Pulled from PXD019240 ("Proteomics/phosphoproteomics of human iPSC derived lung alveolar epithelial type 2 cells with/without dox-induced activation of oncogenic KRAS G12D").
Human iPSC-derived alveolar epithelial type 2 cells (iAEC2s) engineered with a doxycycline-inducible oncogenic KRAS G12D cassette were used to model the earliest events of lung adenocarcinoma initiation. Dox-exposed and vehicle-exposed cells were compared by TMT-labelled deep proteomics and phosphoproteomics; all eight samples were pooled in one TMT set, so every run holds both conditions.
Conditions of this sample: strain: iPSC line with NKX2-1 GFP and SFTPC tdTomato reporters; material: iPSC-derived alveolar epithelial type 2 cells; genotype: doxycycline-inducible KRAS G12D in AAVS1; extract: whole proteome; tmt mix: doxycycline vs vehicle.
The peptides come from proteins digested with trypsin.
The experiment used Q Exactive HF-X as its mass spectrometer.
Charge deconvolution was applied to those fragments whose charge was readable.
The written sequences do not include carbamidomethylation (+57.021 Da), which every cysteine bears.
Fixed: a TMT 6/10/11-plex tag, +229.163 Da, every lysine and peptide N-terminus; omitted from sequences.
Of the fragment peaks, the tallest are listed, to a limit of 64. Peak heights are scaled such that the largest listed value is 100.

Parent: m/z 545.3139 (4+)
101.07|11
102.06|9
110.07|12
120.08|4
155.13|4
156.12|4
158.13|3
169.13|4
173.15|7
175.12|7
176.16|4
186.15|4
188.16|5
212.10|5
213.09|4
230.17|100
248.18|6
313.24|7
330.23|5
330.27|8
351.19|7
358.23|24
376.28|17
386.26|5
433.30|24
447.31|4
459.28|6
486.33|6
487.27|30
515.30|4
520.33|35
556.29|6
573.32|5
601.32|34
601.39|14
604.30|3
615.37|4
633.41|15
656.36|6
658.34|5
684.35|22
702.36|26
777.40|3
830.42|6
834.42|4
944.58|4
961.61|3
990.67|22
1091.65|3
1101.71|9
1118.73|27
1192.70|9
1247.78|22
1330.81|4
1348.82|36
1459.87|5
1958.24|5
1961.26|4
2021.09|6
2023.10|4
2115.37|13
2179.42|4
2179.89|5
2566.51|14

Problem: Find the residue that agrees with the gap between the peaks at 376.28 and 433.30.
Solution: Observed 57.02, residue mass 57.02, matched to glycine (G).

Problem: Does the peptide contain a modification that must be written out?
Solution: Negative.

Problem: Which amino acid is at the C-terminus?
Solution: Lysine, K.

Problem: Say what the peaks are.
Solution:
y1 +K 376.28
y2 +G 433.30
y3 +S 520.33
y4 +L 633.41
y5 +K 990.67
y6 +Q 1118.73
y7 +E 1247.78
y8 +T 1348.82
b1 +Q 358.23
b2 +E 487.27
b3 +N 601.32
b4 +T 702.36
b5 +Q 830.42
y6-17 1101.71
y8-18 1330.81
y9-17 1459.87
b4-18 684.35
a1 330.23
a2 459.28
a3 573.32
int QK 486.33
imm. Q 101.07
imm. E 102.06
whole tag 230.17

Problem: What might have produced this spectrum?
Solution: QENTQTEQKLSGK
Match confidence: almost certain, 99%
Close rivals: -

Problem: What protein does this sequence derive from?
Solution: Kinesin-1 heavy chain (KIF5B, P33176), residues 214 to 226.

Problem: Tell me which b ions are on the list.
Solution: b1, b2, b3, b4 and b5.